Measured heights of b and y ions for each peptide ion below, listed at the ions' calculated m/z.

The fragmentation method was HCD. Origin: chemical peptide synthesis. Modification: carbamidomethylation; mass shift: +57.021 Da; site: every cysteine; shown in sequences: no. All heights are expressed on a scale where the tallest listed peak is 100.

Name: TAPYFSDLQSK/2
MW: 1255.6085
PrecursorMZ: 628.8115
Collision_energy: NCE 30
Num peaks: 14
147.1128 5 y(1)+
173.0921 10 b(2)+
234.1448 4 y(2)+
270.1448 2 b(3)+
412.7111 1 y(7)++
475.2875 5 y(4)+
494.2427 1 y(8)++
542.7691 100 y(9)++
578.2877 3 y(10)++
590.3144 2 y(5)+
677.3464 13 y(6)+
824.4149 31 y(7)+
987.4782 12 y(8)+
1084.5310 13 y(9)+

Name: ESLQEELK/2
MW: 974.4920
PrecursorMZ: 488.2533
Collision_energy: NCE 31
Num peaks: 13
147.1128 45 y(1)+
217.0819 13 b(2)+
260.1969 50 y(2)+
323.6740 6 y(5)++
380.2160 15 y(6)++
389.2395 24 y(3)+
423.7320 1 y(7)++
458.2245 2 b(4)+
518.2820 100 y(4)+
587.2672 2 b(5)+
646.3406 86 y(5)+
759.4247 40 y(6)+
846.4567 19 y(7)+

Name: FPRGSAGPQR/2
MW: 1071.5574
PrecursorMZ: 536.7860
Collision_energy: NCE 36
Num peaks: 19
175.1190 61 y(1)+
245.1284 2 b(2)+
303.1775 2 y(2)+
337.1745 2 b(7)++
385.7008 6 b(8)++
400.2303 4 y(3)+
401.2296 13 b(3)+
414.7254 24 y(8)++
449.7301 4 b(9)++
457.2518 13 y(4)+
458.2510 5 b(4)+
463.2518 26 y(9)++
545.2831 5 b(5)+
615.3209 13 y(6)+
616.3202 18 b(6)+
672.3423 76 y(7)+
673.3416 100 b(7)+
770.3944 7 b(8)+
898.4530 35 b(9)+

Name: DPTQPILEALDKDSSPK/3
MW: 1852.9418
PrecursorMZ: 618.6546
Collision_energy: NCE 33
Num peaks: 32
147.1128 10 y(1)+
213.0870 20 b(2)+
244.1656 27 y(2)+
314.1347 21 b(3)+
331.1976 2 y(3)+
388.6929 3 y(7)++
418.2296 19 y(4)+
442.1932 12 b(4)+
445.2349 5 y(8)++
480.7535 9 y(9)++
533.2566 8 y(5)+
539.2460 2 b(5)+
545.2748 6 y(10)++
601.8168 23 y(11)++
652.3301 3 b(6)+
658.3588 11 y(12)++
661.3515 16 y(6)+
661.3535 16 b(12)++
706.8852 100 y(13)++
765.4141 3 b(7)+
770.9145 3 y(14)++
776.3785 24 y(7)+
821.4384 7 y(15)++
869.9647 2 y(16)++
889.4625 17 y(8)+
894.4567 2 b(8)+
960.4996 24 y(9)+
965.4938 2 b(9)+
1089.5422 22 y(10)+
1202.6263 29 y(11)+
1315.7103 4 y(12)+
1412.7632 6 y(13)+

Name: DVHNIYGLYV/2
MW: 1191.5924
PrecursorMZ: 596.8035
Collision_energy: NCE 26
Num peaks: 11
118.0863 16 y(1)+
281.1496 67 y(2)+
352.1616 6 b(3)+
451.2551 8 y(4)+
456.7323 5 b(8)++
466.2045 13 b(4)+
579.2885 22 b(5)+
742.3519 12 b(6)+
799.3734 50 b(7)+
912.4574 100 b(8)+
1075.5208 16 b(9)+

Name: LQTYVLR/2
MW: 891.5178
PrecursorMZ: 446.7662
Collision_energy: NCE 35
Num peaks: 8
175.1190 25 y(1)+
242.1499 18 b(2)+
288.2030 12 y(2)+
343.1976 3 b(3)+
387.2714 12 y(3)+
550.3348 24 y(4)+
651.3824 100 y(5)+
779.4410 15 y(6)+

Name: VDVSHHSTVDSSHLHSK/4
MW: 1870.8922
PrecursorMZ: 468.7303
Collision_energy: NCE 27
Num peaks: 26
147.1128 9 y(1)+
215.1026 27 b(2)+
234.1448 9 y(2)+
311.1770 4 y(5)++
354.6930 9 y(6)++
371.2037 8 y(3)+
398.2090 30 y(7)++
432.2039 6 b(8)++
455.7225 17 y(8)++
484.2878 9 y(4)+
491.2394 15 y(13)+++
505.2567 6 y(9)++
520.2501 25 y(14)+++
553.2729 52 y(15)+++
575.9362 6 b(16)+++
591.6152 100 y(16)+++
599.2966 7 y(11)++
667.8260 16 y(12)++
708.3787 6 y(6)+
736.3555 8 y(13)++
762.3529 4 b(7)+
779.8715 9 y(14)++
795.4108 8 y(7)+
863.4006 6 b(8)+
910.4377 24 y(8)+
1009.5061 4 y(9)+

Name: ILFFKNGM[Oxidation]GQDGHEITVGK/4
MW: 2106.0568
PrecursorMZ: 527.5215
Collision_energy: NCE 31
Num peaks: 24
147.1128 33 y(1)+
204.1343 33 y(2)+
227.1754 40 b(2)+
303.2027 7 y(3)+
392.2216 6 y(7)++
404.2504 10 y(4)+
420.7323 19 y(8)++
478.2458 8 y(9)++
484.2571 6 b(8)++
517.3344 7 y(5)+
529.5912 25 y(15)+++
570.7858 8 y(11)++
578.6140 40 y(16)+++
627.6368 100 y(17)+++
646.3770 13 y(6)+
654.3243 4 b(18)+++
665.3315 29 y(18)+++
672.8143 10 y(13)++
729.8357 22 y(14)++
793.8832 32 y(15)++
840.4574 8 y(8)+
867.4174 14 y(16)++
955.4843 9 y(9)+
1140.5643 4 y(11)+

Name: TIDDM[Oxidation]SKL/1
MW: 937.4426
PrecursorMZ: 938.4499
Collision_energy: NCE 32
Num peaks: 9
215.1390 86 b(2)+
260.1969 84 y(2)+
330.1660 33 b(3)+
347.2289 69 y(3)+
445.1929 100 b(4)+
494.2643 95 y(4)+
592.2283 37 b(5)+
609.2913 74 y(5)+
724.3182 68 y(6)+

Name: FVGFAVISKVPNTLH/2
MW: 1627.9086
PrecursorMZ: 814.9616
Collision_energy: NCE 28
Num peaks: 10
156.0768 100 y(1)+
247.1441 12 b(2)+
269.1608 13 y(2)+
304.1656 14 b(3)+
522.2711 13 b(5)+
581.3042 36 y(5)+
691.8932 17 y(13)++
895.4996 22 y(8)+
1008.5837 23 y(9)+
1107.6521 15 y(10)+

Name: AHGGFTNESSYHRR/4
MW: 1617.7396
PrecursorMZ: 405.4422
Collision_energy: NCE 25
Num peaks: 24
175.1190 8 y(1)+
209.1033 18 b(2)+
234.6431 2 y(3)++
235.6110 1 b(5)++
240.1296 1 y(5)+++
266.1248 4 b(3)+
269.1403 1 y(6)+++
286.1348 4 b(6)++
316.1748 5 y(4)++
323.1462 17 b(4)+
331.2201 1 y(2)+
343.1562 1 b(7)++
350.1688 2 y(8)+++
359.6908 41 y(5)++
383.8514 2 y(9)+++
403.2068 100 y(6)++
407.6776 1 b(8)++
467.7281 86 y(7)++
470.2146 54 b(5)+
482.2166 1 b(13)+++
524.7496 94 y(8)++
571.2623 12 b(6)+
575.2734 6 y(9)++
685.3052 9 b(7)+

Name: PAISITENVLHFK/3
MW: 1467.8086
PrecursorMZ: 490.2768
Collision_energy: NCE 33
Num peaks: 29
147.1128 15 y(1)+
169.0972 92 b(2)+
216.1237 3 y(3)++
272.6657 4 y(4)++
282.1812 48 b(3)+
294.1812 57 y(2)+
322.2000 8 y(5)++
369.2133 74 b(4)+
379.2214 9 y(6)++
431.2401 78 y(3)+
443.7427 4 y(7)++
482.2973 25 b(5)+
494.2665 18 y(8)++
544.3242 100 y(4)+
550.8086 7 y(9)++
583.3450 15 b(6)+
588.3246 2 b(11)++
594.3246 16 y(10)++
643.3926 35 y(5)+
650.8666 7 y(11)++
686.3852 5 y(12)++
712.3876 12 b(7)+
757.4355 55 y(6)+
826.4305 12 b(8)+
886.4781 29 y(7)+
925.4989 5 b(9)+
987.5258 36 y(8)+
1100.6099 5 y(9)+
1187.6418 14 y(10)+

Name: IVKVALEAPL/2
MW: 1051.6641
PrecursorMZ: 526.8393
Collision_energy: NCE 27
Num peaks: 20
132.1019 1 y(1)+
213.1598 4 b(2)+
229.1547 100 y(2)+
300.1918 11 y(3)+
312.7258 1 b(6)++
341.2547 1 b(3)+
377.2471 1 b(7)++
412.7657 3 b(8)++
429.2344 1 y(4)+
440.3231 2 b(4)+
461.2920 1 b(9)++
470.2973 1 y(9)++
511.3603 4 b(5)+
542.3184 1 y(5)+
624.4443 3 b(6)+
753.4869 5 b(7)+
824.5240 21 b(8)+
840.5189 6 y(8)+
921.5768 1 b(9)+
939.5873 1 y(9)+